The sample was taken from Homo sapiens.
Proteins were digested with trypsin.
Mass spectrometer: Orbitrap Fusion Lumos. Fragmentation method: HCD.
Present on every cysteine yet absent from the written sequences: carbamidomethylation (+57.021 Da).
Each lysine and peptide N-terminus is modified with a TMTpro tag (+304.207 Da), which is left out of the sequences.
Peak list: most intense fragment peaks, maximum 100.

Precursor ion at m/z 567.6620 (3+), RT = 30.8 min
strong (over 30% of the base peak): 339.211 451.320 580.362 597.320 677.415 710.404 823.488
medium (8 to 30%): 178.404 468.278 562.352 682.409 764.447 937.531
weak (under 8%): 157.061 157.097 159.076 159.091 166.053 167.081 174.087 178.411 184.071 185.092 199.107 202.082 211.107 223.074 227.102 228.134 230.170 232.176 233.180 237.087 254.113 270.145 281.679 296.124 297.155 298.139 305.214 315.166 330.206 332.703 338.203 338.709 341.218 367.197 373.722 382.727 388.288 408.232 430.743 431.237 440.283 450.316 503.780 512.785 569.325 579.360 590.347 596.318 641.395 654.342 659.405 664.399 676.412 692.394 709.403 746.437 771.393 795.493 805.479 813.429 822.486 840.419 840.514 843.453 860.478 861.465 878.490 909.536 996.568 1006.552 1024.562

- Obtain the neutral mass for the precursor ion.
  Taking the proton mass 1.00728 off the m/z and then multiplying by 3 gives 1699.964 Da.

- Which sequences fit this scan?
  - YEILNSPEK | 0.99

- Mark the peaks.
  157.097,int. SP-CO
167.081,int. SP-H2O
174.087,int. NS-CO
184.071,int. NS-H2O
185.092,int. SP
199.107,int. PE-CO
202.082,int. NS
227.102,int. PE
228.134,int. LN
281.679,y2-H2O++
297.155,int. LNS-H2O
305.214,cleaved tag
315.166,int. LNS
330.206,y3-H2O++
339.211,y3++
341.218,int. ILN
373.722,y4-H2O++
382.727,y4++
430.743,y5-H2O++
431.237,y5-NH3++
440.283,a1
451.320,y1
468.278,b1
562.352,y2-H2O
569.325,a2
580.362,y2
597.320,b2
659.405,y3-H2O
677.415,y3
682.409,a3
692.394,b3-H2O
710.404,b3
746.437,y4-H2O
764.447,y4
795.493,a4
805.479,b4-H2O
823.488,b4
860.478,y5-H2O
861.465,y5-NH3
878.490,y5
909.536,a5
937.531,b5
996.568,a6
1006.552,b6-H2O
1024.562,b6

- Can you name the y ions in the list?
  y1, y2, y3, y4 and y5.

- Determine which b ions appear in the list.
  b1, b2, b3, b4, b5 and b6.

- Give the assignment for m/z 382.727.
  That's y4++ at m/z 382.727, in other words the last 4 residues (SPEK), charge 2+.